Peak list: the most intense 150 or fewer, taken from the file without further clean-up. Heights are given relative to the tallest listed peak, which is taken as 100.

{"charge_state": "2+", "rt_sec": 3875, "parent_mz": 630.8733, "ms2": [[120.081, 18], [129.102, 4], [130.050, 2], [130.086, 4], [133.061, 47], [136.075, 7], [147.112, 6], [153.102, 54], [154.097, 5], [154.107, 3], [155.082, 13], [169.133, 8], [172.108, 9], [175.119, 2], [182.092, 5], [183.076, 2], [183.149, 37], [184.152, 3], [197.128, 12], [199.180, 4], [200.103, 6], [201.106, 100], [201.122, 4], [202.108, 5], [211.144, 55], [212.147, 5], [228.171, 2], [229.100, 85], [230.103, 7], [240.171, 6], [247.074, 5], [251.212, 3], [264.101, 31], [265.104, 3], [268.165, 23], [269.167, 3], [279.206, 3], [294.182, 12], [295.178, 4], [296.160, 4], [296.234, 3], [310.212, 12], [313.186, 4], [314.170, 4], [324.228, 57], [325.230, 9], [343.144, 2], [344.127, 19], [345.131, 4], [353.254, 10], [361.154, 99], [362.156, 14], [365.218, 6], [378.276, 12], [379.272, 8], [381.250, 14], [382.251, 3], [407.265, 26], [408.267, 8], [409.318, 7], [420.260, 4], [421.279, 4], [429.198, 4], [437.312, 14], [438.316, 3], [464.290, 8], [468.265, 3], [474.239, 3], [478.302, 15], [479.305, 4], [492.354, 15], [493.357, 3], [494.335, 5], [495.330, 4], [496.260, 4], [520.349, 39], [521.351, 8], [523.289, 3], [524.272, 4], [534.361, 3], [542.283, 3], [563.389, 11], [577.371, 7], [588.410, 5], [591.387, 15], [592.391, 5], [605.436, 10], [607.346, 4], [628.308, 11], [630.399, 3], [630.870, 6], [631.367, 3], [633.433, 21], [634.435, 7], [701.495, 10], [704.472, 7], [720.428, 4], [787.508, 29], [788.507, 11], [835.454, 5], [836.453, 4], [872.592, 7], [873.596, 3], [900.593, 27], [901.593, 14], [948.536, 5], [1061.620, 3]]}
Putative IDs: {"IPVPILPGLPMN": "very high"}
Chemical formula: C60H101N13O14S | Calculated mass: 1259.7312 Da | Backbone bonds with an ion: 9 of 11 | Taxon: Mus musculus | Peptide ends: one end was not made by the enzyme | Order not fixed by the main ion series: I1-P2, P7-G8
Fragment ions: 133.061 y1, 264.101 y2, 361.154 y3, 474.239 y4, 628.308 y6, 211.144 b2, 310.212 b3, 407.265 b4, 520.349 b5, 633.433 b6, 787.508 b8, 900.593 b9, 247.074 y2-NH3, 343.144 y3-H2O, 344.127 y3-NH3, 183.149 a2, 379.272 a4, 492.354 a5, 605.436 a6, 872.592 a9, 630.870 p++, 268.165 LPG internal, 294.182 PVP internal, 324.228 PIL internal, 365.218 PGLP internal, 381.250 ILPG internal, 421.279 PILP internal, 478.302 PILPG internal, 496.260 PGLPM internal, 591.387 PILPGL internal, 184.152 a2 M+1, 212.147 b2 M+1, 265.104 y2 M+1, 269.167 LPG internal M+1, 325.230 PIL internal M+1, 345.131 y3-NH3 M+1, 362.156 y3 M+1, 382.251 ILPG internal M+1, 408.267 b4 M+1, 479.305 PILPG internal M+1, 493.357 a5 M+1, 521.351 b5 M+1, 592.391 PILPGL internal M+1, 631.367 p++ M+1, 634.435 b6 M+1, 788.507 b8 M+1, 873.596 a9 M+1, 901.593 b9 M+1

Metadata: Species of origin: Mus musculus. The sample: material: kidney mitochondrial membranes; genotype: Ndufs4 knockout (-/-); health: Leigh syndrome model; time: age 4-5 weeks. The protease used was trypsin. The instrument was Q Exactive HF, and the fragmentation method was HCD.